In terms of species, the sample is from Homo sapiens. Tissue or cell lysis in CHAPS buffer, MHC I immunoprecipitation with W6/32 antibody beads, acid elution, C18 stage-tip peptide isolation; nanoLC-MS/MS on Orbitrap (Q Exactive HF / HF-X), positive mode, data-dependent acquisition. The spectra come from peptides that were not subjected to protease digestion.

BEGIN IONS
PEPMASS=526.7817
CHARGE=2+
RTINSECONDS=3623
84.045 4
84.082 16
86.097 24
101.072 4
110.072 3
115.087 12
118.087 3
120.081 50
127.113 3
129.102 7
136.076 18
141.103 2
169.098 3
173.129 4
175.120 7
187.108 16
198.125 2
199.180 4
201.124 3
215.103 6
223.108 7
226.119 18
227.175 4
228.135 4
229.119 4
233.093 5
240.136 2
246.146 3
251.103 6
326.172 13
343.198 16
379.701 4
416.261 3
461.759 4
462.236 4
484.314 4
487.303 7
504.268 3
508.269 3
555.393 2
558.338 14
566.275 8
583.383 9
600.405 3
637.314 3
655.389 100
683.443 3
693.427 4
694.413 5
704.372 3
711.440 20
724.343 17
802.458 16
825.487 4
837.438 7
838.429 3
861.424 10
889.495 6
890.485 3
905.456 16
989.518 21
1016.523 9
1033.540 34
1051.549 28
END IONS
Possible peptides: {"YSFPAAIQR": 0.99}
Precursor mass error: +3.6 ppm | Bond coverage: 7 of 8 | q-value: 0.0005 | Protein match: DISP complex protein LRCH3 (LRCH3, Q96II8) | Measured neutral mass: 1051.549 Da
Annotation:
  84.05 immonium Q-NH3
  86.10 immonium L/I
  101.07 immonium Q
  120.08 immonium F
  136.08 immonium Y
  141.10 int. PA-CO
  169.10 int. PA
  175.12 y(1)
  223.11 a(2)
  233.09 b(2)-H2O
  240.14 int. PAA
  251.10 b(2)
  416.26 y(3)
  487.30 y(4)
  558.34 y(5)
  655.39 y(6)
  802.46 y(7)
  861.42 b(8)-NH3
  889.50 y(8)
Probable co-eluting peptide: KLLEVQPQV [z=2] - y(1) 118.09, y(2) 246.15, y(3) 343.20, b(4) 484.31, b(5) 583.38, b(6) 711.44